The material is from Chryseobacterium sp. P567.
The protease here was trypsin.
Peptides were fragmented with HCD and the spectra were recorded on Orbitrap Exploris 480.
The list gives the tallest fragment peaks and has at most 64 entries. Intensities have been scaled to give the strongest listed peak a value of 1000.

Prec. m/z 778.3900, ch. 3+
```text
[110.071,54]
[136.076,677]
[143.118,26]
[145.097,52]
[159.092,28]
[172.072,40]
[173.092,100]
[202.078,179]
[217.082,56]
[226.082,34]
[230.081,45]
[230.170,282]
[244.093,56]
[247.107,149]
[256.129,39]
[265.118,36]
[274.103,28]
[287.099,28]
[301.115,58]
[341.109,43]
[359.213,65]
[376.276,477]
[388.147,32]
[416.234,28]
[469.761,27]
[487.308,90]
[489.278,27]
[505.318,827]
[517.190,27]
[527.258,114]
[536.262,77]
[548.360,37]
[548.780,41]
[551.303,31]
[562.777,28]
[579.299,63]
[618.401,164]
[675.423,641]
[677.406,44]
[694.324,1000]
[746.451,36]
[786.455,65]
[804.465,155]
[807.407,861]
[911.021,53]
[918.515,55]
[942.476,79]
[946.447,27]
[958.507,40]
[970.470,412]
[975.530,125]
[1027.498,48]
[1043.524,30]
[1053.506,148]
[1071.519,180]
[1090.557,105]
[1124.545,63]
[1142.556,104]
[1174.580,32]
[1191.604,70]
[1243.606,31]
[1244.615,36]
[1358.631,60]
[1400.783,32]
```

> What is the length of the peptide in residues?
17 residues.

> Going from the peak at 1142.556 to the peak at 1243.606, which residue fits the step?
The residue matching the gap of 101.050 is threonine (T), residue mass 101.048.

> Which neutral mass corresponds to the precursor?
Evaluating 3 × (m/z − 1.00728) gives 2332.148 Da.

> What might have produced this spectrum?
[TMT6plex]-EGYDIYTATN[Deamidated]GNEGIEK[TMT6plex]
Match confidence: 99%
Alternative assignments: none found

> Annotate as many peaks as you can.
| m/z | ion |
|---|---|
| 136.076 | imm. Y |
| 145.097 | TA-CO internal |
| 172.072 | GN internal |
| 173.092 | TA internal |
| 217.082 | TN[Deamidated] internal |
| 226.082 | NE-H2O internal |
| 230.170 | whole tag |
| 244.093 | NE internal |
| 247.107 | YT-H2O internal |
| 265.118 | YT internal |
| 274.103 | TN[Deamidated]G internal |
| 287.099 | N[Deamidated]GN internal |
| 301.115 | GNE internal |
| 359.213 | b1 |
| 376.276 | y1 |
| 388.147 | TN[Deamidated]GN internal |
| 416.234 | b2 |
| 487.308 | y2-H2O |
| 505.318 | y2 |
| 551.303 | a3 |
| 579.299 | b3 |
| 618.401 | y3 |
| 675.423 | y4 |
| 694.324 | b4 |
| 786.455 | y5-H2O |
| 804.465 | y5 |
| 807.407 | b5 |
| 918.515 | y6 |
| 942.476 | a6 |
| 958.507 | y7-NH3 |
| 970.470 | b6 |
| 975.530 | y7 |
| 1043.524 | a7 |
| 1053.506 | b7-H2O |
| 1071.519 | b7 |
| 1090.557 | y8 |
| 1124.545 | b8-H2O |
| 1142.556 | b8 |
| 1174.580 | y9-NH3 |
| 1191.604 | y9 |
| 1243.606 | b9 |
| 1244.615 | b9+i |
| 1358.631 | b10 |

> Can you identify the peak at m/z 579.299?
Peak m/z 579.299 -> b3: the first 3 residues (EGY), charge 1+.

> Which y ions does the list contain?
y1, y2, y3, y4, y5, y6, y7, y8 and y9.